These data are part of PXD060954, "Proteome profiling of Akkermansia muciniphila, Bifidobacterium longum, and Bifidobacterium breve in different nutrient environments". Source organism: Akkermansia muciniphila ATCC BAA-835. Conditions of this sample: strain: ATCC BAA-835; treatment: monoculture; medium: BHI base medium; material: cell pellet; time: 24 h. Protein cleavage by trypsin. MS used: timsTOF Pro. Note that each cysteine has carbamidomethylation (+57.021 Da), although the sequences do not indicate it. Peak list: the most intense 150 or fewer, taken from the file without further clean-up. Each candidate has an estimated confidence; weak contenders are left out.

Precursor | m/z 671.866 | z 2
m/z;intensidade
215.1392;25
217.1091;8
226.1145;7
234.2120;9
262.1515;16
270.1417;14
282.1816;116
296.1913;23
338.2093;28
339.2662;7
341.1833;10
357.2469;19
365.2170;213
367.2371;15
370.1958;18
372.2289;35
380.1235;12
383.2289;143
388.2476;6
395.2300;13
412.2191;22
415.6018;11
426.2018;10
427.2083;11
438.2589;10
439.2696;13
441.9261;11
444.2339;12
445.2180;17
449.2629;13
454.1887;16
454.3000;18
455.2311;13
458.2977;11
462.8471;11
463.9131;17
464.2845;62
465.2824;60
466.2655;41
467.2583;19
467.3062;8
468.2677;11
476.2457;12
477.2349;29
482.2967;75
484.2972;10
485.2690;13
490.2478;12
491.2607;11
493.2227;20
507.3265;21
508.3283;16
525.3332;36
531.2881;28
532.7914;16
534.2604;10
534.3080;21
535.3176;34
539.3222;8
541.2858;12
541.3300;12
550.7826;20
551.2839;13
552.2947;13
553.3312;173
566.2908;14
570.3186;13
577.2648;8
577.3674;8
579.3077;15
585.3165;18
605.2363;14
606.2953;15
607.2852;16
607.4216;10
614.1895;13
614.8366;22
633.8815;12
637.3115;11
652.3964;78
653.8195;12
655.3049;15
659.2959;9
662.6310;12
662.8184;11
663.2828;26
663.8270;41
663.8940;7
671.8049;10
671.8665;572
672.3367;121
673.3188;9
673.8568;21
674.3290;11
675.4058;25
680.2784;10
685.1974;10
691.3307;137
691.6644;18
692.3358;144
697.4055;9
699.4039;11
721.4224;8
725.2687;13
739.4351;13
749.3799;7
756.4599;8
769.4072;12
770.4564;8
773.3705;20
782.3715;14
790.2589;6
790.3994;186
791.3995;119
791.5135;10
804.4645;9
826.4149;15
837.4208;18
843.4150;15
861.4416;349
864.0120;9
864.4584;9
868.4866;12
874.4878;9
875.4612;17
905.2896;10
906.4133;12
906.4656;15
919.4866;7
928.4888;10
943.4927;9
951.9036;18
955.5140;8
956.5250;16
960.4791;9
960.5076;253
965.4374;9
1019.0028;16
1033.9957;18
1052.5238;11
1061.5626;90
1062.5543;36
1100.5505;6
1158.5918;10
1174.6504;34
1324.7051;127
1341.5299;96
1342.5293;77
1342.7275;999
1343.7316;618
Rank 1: PALTVAVSQDVSR
Confidence: firm
Lower-ranked matches: nothing close
Calculated mass: 1341.7252 Da | Intensity explained: 67% | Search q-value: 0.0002 | Source protein: Outer membrane autotransporter barrel domain protein (Amuc_0687, B2UPY9) | Protein positions: 965-977 | Peptide ends: one end was not made by the enzyme | Stretches of unproven order: P1-A2, D10-V11, S12-R13
Matched peaks:
parent 1342.7275
parent iso1 1343.7316
parent++ 671.8665
y8 861.4416
y9 960.5076
b4-H2O 365.2170
y7 790.3994
b6 553.3312
b4 383.2289
y6 691.3307
y7 iso1 791.3995
b3 282.1816
y10 1061.5626
b7 652.3964
b5 482.2967
b5-H2O 464.2845
b6-H2O 535.3176
y11 1174.6504
y10++ 531.2881
int(LT) 215.1392
y12-NH3++ 614.8366
y7-NH3 773.3705
a5 454.3000
y2 262.1515
y8-H2O 843.4150
y11-NH3++ 579.3077
b8 739.4351
y4 476.2457
y9-NH3 943.4927
b8-H2O 721.4224